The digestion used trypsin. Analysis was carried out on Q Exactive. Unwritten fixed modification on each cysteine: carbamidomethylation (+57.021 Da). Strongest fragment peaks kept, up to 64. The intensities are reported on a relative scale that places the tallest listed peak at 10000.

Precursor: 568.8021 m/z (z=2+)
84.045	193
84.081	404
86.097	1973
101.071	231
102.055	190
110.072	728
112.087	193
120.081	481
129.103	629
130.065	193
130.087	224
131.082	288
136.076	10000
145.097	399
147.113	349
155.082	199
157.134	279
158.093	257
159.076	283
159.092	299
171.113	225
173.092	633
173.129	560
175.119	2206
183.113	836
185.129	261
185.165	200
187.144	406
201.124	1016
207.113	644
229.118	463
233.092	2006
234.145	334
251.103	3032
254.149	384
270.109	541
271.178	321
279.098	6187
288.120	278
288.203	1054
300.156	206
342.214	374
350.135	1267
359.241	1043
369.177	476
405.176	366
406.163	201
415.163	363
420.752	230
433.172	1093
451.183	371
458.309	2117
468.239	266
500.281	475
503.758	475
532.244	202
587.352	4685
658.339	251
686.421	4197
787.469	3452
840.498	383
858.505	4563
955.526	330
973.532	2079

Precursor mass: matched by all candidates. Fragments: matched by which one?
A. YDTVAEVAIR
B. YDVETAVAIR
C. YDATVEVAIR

It's C: YDATVEVAIR. b and y ions with a match: 8 for A, 7 for B and 12 for C.

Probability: 99%
Assigned peaks: 136.076 -> imm Y; 279.098 -> b2+; 587.352 -> y5+; 858.505 -> y8+; 686.421 -> y6+; 787.469 -> y7+; 251.103 -> a2+; 175.119 -> y1+; 458.309 -> y4+; 973.532 -> y9+; 86.097 -> imm L/I; 350.135 -> b3+; 433.172 -> b4-H2O+; 288.203 -> y2+; 359.241 -> y3+; 201.124 -> internal TV; 183.113 -> internal TV-H2O; 173.092 -> internal AT; 173.129 -> internal TV-CO; 270.109 -> internal DAT-H2O; 229.118 -> internal VE; 145.097 -> internal AT-CO; 840.498 -> y8-H2O+; 342.214 -> y3-NH3+; 451.183 -> b4+; 955.526 -> y9-H2O+; 271.178 -> y2-NH3+; 157.134 -> internal AI-CO; 288.120 -> internal DAT; 185.129 -> internal AI; 158.093 -> y1-NH3+; 420.752 -> y8-H2O++; 171.113 -> internal VA; 300.156 -> internal EVA; 532.244 -> b5-H2O+; 155.082 -> internal AT-H2O; 84.045 -> imm E-H2O; 112.087 -> imm R-NH3; 102.055 -> imm E